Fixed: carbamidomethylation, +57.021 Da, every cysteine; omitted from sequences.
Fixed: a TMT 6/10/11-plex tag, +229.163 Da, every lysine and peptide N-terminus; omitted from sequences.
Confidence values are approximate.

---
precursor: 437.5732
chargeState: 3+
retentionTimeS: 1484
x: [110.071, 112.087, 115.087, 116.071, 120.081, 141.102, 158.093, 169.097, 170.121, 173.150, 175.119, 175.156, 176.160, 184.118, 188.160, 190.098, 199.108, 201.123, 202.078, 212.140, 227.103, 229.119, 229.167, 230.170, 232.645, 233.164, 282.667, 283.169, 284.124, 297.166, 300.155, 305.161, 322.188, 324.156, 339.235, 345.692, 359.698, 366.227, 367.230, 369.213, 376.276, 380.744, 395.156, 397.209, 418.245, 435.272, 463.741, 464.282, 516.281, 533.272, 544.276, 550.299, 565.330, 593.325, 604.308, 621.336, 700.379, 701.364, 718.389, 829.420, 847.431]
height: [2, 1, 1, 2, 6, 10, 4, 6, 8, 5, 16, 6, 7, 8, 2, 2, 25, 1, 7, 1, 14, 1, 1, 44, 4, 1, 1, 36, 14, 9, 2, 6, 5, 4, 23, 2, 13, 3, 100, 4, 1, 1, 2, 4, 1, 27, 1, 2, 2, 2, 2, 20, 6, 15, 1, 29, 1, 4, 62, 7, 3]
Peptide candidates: {"HPEPADLFR": "very strong"}
PTMs: only the fixed ones
Theoretical neutral mass: 1309.6982 Da
Mass error: -0.3 ppm
Cleavages seen: 8 of 8
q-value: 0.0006
Observed mass: 1309.698 Da
Residues the ladder does not order: none
Peak labels:
367.230	b1
718.389	y6
230.170	cleaved tag
621.336	y5
435.272	y3
199.108	int(PE-28)
339.235	a1
550.299	y4
175.119	y1
593.325	b3
227.103	int(PE)
284.124	int(PAD)
359.698	y6^2
141.102	int(PA-28)
297.166	b3^2
184.118	b1^2
829.420	y7-18
565.330	a3
120.081	F immonium
169.097	int(PA)
305.161	y2-17
322.188	y2
324.156	int(PEP)
232.645	b2^2
397.209	int(PADL)
158.093	y1-17
701.364	y6-17
847.431	y7
464.282	b2
110.071	H immonium
533.272	y4-17
300.155	int(ADL)
345.692	b4^2
544.276	int(PADLF)
418.245	y3-17
700.379	y6-18
201.123	int(DL-28)
463.741	y8-18^2
112.087	R-17 immonium
229.119	int(DL)
604.308	y5-17

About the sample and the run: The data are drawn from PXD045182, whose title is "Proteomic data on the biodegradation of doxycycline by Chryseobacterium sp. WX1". Taxon: Chryseobacterium sp. P567. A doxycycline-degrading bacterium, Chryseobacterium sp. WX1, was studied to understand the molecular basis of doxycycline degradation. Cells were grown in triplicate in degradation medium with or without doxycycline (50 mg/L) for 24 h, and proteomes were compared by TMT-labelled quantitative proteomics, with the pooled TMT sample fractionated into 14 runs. The sample: strain: WX1; material: cells; time: 24 h; medium: doxycycline degradation medium. Peptides were generated by digestion with trypsin. The spectra come from Orbitrap Exploris 480, and fragmentation was by HCD.